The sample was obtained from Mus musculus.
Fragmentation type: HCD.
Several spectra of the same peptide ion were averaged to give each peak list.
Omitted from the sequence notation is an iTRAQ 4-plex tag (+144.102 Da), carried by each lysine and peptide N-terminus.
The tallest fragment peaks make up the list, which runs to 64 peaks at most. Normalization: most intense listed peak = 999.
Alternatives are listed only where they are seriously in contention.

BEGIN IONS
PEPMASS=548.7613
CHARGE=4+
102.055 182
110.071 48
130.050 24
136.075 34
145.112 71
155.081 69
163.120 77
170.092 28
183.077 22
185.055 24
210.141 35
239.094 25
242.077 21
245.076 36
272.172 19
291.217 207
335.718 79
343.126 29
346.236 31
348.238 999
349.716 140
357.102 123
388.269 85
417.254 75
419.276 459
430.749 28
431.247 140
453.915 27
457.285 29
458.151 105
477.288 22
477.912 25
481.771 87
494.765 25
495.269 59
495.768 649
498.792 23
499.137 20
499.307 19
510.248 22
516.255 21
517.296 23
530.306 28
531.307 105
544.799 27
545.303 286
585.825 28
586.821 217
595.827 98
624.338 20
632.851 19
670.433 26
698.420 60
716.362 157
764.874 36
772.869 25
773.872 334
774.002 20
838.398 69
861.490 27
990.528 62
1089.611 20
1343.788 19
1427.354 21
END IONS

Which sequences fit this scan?
SKGHYEVTGS[Phospho]DDEAGK, probability 0.90; or SKGHYEVT[Phospho]GSDDEAGK, probability 0.05

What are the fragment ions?
102.055 immonium E, 110.071 immonium H, 136.075 immonium Y, 145.112 whole tag, 210.141 y3(2+), 245.076 int. DE, 291.217 y1, 348.238 y2, 349.716 b4(2+), 419.276 y3, 431.247 b5(2+), 495.768 b6(2+), 530.306 y4-H2O, 545.303 b7(2+), 586.821 b8-H2O(2+), 595.827 b8(2+), 624.338 b9(2+), 670.433 a4, 698.420 b4, 716.362 b11-H3PO4(2+), 773.872 b12-H3PO4(2+), 838.398 b13-H3PO4(2+), 861.490 b5, 990.528 b6

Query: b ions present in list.
b4, b5, b6, b7, b8 and b9.